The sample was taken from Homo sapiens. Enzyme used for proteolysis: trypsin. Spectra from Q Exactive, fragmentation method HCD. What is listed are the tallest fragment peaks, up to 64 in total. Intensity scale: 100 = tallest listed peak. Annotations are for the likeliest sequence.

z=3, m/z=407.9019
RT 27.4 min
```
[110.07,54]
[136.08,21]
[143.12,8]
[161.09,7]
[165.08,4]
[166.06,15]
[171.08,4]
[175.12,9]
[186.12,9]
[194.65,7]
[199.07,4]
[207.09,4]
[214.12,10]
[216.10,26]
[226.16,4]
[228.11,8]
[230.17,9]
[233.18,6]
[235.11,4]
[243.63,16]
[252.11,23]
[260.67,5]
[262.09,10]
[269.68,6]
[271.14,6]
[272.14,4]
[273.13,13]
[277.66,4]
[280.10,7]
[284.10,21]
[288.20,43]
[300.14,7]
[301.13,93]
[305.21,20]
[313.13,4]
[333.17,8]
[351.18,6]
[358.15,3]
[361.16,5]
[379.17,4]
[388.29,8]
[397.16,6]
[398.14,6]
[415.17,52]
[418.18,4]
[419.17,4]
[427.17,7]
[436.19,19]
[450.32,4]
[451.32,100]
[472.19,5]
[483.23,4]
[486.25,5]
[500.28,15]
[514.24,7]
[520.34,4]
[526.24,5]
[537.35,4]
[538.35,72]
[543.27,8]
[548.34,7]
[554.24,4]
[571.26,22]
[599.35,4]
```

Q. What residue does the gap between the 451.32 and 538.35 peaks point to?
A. The gap is 87.03, which matches serine (S), residue mass 87.03.

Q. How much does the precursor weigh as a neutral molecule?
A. 1220.684 Da, where the mass equals 3 times (m/z − 1.00728).

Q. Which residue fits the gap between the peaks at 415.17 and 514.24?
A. The step is 99.07; valine (V) has residue mass 99.07 and matches it.

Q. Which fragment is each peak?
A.
110.07,immonium H
136.08,immonium Y
186.12,int. NV-28
214.12,int. NV
226.16,y1^2+
252.11,int. HN
260.67,y2-18^2+
269.68,y2^2+
271.14,int. NVG
273.13,a2
301.13,b2
305.21,cleaved tag
351.18,int. HNV
397.16,b3-18
398.14,b3-17
415.17,b3
451.32,y1
486.25,a4
514.24,b4
520.34,y2-18
538.35,y2
543.27,a5
554.24,b5-17
571.26,b5

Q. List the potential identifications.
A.
- YHNVGLSK(+304.21) - secure